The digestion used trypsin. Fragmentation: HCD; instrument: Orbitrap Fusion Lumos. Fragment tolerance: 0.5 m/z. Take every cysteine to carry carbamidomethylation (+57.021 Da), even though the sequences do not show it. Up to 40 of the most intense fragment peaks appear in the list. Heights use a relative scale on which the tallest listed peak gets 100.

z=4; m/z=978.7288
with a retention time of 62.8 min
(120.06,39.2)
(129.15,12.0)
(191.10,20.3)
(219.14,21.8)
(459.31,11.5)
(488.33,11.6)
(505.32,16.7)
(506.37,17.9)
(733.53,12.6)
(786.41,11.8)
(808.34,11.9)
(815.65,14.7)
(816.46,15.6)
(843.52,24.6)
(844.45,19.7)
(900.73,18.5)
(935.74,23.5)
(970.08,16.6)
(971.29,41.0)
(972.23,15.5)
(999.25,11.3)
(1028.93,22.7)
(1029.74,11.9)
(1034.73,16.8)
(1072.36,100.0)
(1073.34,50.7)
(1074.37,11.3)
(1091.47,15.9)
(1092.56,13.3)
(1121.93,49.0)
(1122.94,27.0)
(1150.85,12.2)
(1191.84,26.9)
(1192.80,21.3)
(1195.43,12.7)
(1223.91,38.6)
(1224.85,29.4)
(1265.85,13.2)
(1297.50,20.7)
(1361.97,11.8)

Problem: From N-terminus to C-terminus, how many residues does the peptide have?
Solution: 37 amino acid residues.

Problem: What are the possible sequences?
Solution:
1) AFTNAADGIDDVEFGM[Oxidation]VSDAAIASEHKVEGDKVVLFK [confident, 99%]

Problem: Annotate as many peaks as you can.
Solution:
  506.37 y4
  733.53 y6
  1034.73 y9
  935.74 y17++
  971.29 y18++
  1028.93 y19++
  1072.36 y20++
  1121.93 y21++
  1195.43 y22++
  1223.91 y23++
  816.46 y23+++
  1297.50 y24++
  1361.97 y25++
  219.14 b2
  505.32 b5
  1091.47 b11
  129.15 y1-H2O
  191.10 a2
  488.33 y4-H2O or b5-NH3
  843.52 y15++ or b9-H2O
  120.06 immonium F
  1092.56 b11 iso1